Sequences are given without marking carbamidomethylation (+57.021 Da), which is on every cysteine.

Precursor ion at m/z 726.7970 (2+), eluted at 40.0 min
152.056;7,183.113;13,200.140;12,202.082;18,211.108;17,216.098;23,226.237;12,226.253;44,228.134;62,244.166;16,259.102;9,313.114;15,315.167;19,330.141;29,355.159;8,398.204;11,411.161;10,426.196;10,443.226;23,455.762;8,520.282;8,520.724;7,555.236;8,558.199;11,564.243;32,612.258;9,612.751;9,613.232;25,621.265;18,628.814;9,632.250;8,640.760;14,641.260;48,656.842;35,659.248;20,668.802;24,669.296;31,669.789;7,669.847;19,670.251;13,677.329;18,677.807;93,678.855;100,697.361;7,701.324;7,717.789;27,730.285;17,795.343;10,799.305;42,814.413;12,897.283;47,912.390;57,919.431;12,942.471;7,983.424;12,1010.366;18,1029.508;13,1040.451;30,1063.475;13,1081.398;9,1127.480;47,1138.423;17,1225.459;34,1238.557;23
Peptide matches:
* INSGALS(ph)ATM(ox)S(ph)PK: 95%
PTMs: phosphorylation on S7, oxidation on M10 and phosphorylation on S11
Formula: C53H95N15O26P2S
Mass error: +1.8 ppm
Intensity explained: 60%
Neutral mass: 1451.579 Da
Stretches of unproven order: P12-K13
Fragment matches: 200.140 -> a2, 202.082 -> int. NS, 211.108 -> b2-17, 216.098 -> int. SGA, 228.134 -> b2, 244.166 -> y2, 259.102 -> int. NSG, 315.167 -> b3, 330.141 -> int. NSGA, 355.159 -> b4-17, 411.161 -> y3, 426.196 -> b5-17, 443.226 -> b5, 520.724 -> y10-98^2, 558.199 -> y4, 564.243 -> y11-98^2, 613.232 -> y11^2, 621.265 -> y12-98^2, 659.248 -> y5, 670.251 -> y12^2, 677.807 -> precursor-98^2, 717.789 -> precursor-18^2, 730.285 -> y6, 799.305 -> y7-98, 897.283 -> y7, 912.390 -> y8-98, 983.424 -> y9-98, 1010.366 -> y8, 1040.451 -> y10-98, 1081.398 -> y9, 1127.480 -> y11-98, 1138.423 -> y10, 1225.459 -> y11

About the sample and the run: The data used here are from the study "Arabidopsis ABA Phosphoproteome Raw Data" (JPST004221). The sample under study is from Arabidopsis thaliana. Recorded for this sample: strain: Col-0; genotype: wild type; material: root; treatment: abscisic acid (ABA); dose: 50 µM; time: 0 min; extract: phosphopeptide enrichment (HAMMOC). Protease used: trypsin. The fragmentation method was HCD, and the measurements were made on Q Exactive.